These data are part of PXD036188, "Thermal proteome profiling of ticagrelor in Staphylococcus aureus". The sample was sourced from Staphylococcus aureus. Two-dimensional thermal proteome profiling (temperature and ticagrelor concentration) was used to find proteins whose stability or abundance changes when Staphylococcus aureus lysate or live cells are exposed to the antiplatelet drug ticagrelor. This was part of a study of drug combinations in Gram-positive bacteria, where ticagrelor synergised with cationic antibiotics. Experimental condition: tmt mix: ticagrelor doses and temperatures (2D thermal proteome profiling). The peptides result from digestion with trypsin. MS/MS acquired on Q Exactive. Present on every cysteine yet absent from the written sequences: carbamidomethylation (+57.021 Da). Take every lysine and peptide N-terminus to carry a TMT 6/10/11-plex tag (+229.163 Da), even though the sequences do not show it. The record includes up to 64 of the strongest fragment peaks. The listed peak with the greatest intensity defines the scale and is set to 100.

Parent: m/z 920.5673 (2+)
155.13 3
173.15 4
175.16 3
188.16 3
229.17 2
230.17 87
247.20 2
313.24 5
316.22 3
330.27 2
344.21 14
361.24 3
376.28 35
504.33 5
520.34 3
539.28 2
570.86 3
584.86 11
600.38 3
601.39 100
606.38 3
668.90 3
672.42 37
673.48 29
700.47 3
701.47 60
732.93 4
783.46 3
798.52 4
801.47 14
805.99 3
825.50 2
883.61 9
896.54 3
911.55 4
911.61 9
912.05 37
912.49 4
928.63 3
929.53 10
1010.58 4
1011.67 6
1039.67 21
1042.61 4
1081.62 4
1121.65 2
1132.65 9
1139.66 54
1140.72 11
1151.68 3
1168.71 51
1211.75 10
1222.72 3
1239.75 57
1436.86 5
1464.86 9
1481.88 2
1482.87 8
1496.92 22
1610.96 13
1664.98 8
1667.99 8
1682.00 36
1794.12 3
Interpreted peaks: 230.17 tag ion; 316.22 a1; 344.21 b1; 376.28 y1; 504.33 y2; 520.34 b5++; 539.28 PLQEA internal; 584.86 b6++; 601.39 y3; 668.90 b8++; 672.42 y4; 673.48 a2; 701.47 b2; 732.93 b9++; 783.46 y5-H2O; 798.52 b3; 801.47 y5; 883.61 a4; 911.55 parent-H2O++; 911.61 b4; 912.05 parent-NH3++; 912.49 y6-NH3; 929.53 y6; 1011.67 a5; 1039.67 b5; 1042.61 y7; 1121.65 y8-H2O; 1139.66 y8; 1140.72 a6; 1151.68 b6-NH3; 1168.71 b6; 1211.75 a7; 1222.72 b7-NH3; 1239.75 b7; 1436.86 a9; 1464.86 b9; 1496.92 y9
Sequence: NKPLQEAPQK
Est. probability: 99%
Lower-ranked matches: none
Intensity explained: 84%
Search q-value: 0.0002